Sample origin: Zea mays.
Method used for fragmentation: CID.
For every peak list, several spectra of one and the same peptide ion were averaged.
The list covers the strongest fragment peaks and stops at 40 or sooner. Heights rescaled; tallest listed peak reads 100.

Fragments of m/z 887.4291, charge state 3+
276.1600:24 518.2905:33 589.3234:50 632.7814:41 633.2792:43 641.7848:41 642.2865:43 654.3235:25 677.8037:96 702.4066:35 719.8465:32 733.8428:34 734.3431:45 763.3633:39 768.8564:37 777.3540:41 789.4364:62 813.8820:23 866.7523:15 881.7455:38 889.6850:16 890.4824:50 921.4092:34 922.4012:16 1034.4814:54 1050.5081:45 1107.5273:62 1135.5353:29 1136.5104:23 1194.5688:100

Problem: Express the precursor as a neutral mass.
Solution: 2659.265 Da = 3 × (m/z − 1.00728).

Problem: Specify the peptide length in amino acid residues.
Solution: A total of 23 residues.

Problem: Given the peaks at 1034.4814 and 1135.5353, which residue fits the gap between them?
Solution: Subtraction gives 101.0539, which matches the residue mass of threonine (T) (101.0477).

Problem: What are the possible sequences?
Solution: MLRDEFELTM(ox)ALSGC(cam)TSLAEITR
Est. probability: 99%

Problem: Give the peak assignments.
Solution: y2 = 276.1600; y4 = 518.2905; y5 = 589.3234; y6 = 702.4066; y7 = 789.4364; y8 = 890.4824; y9 = 1050.5081; y10 = 1107.5273; y11 = 1194.5688; y12++ = 654.3235; y14++ = 763.3633; y15++ = 813.8820; b7 = 921.4092; b8 = 1034.4814; b9 = 1135.5353; b10++ = 641.7848; b12++ = 733.8428; b13++ = 777.3540; b20++ = 1136.5104; b10-H2O++ = 632.7814; b10-NH3++ = 633.2792; b13-NH3++ = 768.8564; p-NH3+++ = 881.7455; b10++ M+1 = 642.2865; b12++ M+1 = 734.3431; b7 M+1 = 922.4012

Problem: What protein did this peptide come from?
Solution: Glycolate oxidase 1 (GO1, A0A3L6E0R4), residues 330 to 352.

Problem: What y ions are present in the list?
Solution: y2, y4, y5, y6, y7, y8, y9, y10, y11, y12, y14 and y15.

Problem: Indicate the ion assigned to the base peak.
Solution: The peak at m/z 1194.5688 is y11: the last 11 residues (SGCTSLAEITR), charge 1+.